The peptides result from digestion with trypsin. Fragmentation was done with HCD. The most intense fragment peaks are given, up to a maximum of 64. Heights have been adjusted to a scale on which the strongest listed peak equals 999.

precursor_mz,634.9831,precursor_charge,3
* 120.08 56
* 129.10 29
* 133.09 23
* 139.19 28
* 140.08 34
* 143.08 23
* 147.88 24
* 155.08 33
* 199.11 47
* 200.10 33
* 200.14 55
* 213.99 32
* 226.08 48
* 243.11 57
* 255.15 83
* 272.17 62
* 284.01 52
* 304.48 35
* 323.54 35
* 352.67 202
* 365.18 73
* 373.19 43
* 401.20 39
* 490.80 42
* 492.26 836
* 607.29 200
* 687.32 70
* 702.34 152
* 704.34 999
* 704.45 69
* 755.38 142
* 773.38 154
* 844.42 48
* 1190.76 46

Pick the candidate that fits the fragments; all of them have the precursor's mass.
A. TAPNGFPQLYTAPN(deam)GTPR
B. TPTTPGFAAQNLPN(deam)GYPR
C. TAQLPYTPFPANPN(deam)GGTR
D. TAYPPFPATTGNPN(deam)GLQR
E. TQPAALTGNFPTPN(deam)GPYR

TPTTPGFAAQNLPN(deam)GYPR, choice B.

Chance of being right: 0.99
Ions assigned:
- y6+, 704.34
- y4+, 492.26
- y6++, 352.67
- y5+, 607.29
- b8+, 773.38
- b7+, 702.34
- b8-H2O+, 755.38
- y2-NH3+, 255.15
- y2+, 272.17
- internal QN, 243.11
- immonium F, 120.08
- b9+, 844.42
- b2+, 199.11
- internal PGFA, 373.19
- b4+, 401.20
- internal AQ, 200.10
- internal PG, 155.08
- internal AA, 143.08